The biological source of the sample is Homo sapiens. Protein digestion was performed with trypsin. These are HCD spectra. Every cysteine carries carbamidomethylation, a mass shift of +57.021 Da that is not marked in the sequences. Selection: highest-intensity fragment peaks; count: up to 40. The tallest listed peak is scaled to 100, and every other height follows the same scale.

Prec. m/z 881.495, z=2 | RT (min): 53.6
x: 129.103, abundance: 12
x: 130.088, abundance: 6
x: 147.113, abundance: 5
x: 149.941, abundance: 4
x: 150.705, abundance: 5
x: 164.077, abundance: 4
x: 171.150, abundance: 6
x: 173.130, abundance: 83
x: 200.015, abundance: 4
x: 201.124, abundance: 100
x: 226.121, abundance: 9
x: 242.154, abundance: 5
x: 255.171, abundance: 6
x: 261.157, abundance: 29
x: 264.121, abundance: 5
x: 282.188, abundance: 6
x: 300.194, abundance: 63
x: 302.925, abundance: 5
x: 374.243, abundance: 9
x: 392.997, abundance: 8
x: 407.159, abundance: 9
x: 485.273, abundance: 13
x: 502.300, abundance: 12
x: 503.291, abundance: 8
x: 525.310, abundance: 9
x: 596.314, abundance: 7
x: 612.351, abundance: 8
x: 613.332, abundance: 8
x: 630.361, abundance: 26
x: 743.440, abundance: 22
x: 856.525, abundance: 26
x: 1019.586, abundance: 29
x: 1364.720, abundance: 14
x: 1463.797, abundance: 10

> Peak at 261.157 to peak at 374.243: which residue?
They sit 113.086 apart, and that matches leucine or isoleucine (L/I) (residue mass 113.084).

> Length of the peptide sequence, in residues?
The peptide is 15 residues long.

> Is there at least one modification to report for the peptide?
No, there is none to report.

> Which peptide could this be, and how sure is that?
* SLVVTNEYLLQQLNK | 99%

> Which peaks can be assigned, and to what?
y1 +K 147.11
y2 +N 261.16
y3 +L 374.24
y4 +Q 502.30
y5 +Q 630.36
y6 +L 743.44
y7 +L 856.53
y8 +Y 1019.59
b2 +SL 201.12
b3 +V 300.19
y1-H2O 129.10
y1-NH3 130.09
y4-NH3 485.27
y5-NH3 613.33
a2 173.13
int. NEY 407.16